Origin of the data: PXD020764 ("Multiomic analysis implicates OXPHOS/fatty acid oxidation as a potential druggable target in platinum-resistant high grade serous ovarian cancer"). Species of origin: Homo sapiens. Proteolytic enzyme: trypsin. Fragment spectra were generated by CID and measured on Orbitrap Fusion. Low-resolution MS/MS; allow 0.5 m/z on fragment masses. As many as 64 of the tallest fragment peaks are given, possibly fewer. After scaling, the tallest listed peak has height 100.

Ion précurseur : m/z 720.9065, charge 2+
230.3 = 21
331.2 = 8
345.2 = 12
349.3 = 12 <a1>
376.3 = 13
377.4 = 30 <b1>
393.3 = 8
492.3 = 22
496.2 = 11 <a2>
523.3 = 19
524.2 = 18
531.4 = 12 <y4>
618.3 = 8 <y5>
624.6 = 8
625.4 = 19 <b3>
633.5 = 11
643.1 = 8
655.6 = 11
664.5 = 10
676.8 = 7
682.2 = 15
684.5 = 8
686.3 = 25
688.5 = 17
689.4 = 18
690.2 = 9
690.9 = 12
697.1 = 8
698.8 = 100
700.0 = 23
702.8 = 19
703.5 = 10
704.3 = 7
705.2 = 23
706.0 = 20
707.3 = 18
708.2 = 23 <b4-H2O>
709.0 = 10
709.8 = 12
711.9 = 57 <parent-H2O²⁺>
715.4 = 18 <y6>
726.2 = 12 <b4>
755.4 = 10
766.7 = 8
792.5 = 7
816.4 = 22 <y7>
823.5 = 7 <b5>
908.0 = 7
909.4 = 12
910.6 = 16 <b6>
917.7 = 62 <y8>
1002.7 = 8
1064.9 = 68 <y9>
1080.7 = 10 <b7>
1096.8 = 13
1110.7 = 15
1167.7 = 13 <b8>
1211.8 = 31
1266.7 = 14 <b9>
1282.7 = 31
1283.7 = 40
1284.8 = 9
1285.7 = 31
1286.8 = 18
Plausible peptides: {"(tmt)-FFTTPSK(ac)SVR": "99%"}
Monoisotopic mass: 1439.7976 Da; Error: +0.6 ppm; Intensity explained: 35%; Bond coverage: 9 of 9; Observed mass: 1439.798 Da; Order taken from the database: none